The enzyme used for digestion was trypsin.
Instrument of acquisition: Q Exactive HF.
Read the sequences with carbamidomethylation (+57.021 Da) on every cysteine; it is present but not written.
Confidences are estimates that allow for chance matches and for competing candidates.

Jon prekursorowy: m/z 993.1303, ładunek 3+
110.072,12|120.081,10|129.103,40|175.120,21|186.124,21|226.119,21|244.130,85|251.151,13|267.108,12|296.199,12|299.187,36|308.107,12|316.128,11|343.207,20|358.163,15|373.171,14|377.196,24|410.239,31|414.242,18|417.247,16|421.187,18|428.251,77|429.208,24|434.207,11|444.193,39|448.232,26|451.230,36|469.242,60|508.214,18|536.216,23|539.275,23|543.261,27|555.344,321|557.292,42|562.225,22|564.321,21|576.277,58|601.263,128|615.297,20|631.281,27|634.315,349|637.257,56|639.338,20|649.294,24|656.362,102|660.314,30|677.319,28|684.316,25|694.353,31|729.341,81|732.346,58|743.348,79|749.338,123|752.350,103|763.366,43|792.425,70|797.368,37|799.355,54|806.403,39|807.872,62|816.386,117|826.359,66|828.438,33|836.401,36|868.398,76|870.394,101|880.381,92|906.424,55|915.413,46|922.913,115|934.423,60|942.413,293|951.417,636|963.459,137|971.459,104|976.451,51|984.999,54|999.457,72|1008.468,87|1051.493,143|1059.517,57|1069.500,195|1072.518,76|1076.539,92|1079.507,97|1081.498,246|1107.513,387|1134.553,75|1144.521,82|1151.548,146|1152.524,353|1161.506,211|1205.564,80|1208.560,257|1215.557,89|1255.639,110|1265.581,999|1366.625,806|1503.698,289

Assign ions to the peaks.
110.072 -> Imm-H | 120.081 -> Imm-F | 175.120 -> y1 | 186.124 -> GK internal | 267.108 -> EH internal | 308.107 -> CF internal | 358.163 -> EEV internal | 377.196 -> y3 | 410.239 -> b4-H2O | 421.187 -> CFL internal | 428.251 -> b4 | 448.232 -> y4 | 536.216 -> EVCF internal | 539.275 -> b5-H2O | 557.292 -> b5 | 634.315 -> y5 | 637.257 -> PDEHTG internal | 639.338 -> b6-NH3 | 656.362 -> b6 | 729.341 -> b13-NH3^2 | 743.348 -> y14-H2O^2 | 749.338 -> y6 | 752.350 -> y14^2 | 797.368 -> b14-H2O^2 | 799.355 -> b7-NH3 | 807.872 -> y15-H2O^2 | 816.386 -> b7 | 880.381 -> y7 | 922.913 -> y17^2 | 942.413 -> y18-H2O^2 | 951.417 -> y18^2 | 963.459 -> b8 | 976.451 -> y8-NH3 | 999.457 -> y19-NH3^2 | 1059.517 -> b9-NH3 | 1076.539 -> b9 | 1081.498 -> y20^2 | 1107.513 -> y10 | 1152.524 -> y21-H2O^2 | 1161.506 -> y21^2 | 1208.560 -> y11 | 1265.581 -> y12 | 1366.625 -> y13 | 1503.698 -> y14

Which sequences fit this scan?
LGKEEVCFLGPDEHTGTGGLMDWAAMR (prob. 99%)

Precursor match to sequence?
Calculated m/z 993.1262 implies an error of +4.1 ppm.

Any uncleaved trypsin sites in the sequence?
1, located after K3.

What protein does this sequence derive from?
Glutamate/leucine/phenylalanine/valine dehydrogenase family protein (TGVEG_249390, A0A125YQU5, Toxoplasma gondii), residues 775 to 801; the same sequence is also encoded elsewhere (other genes: 1).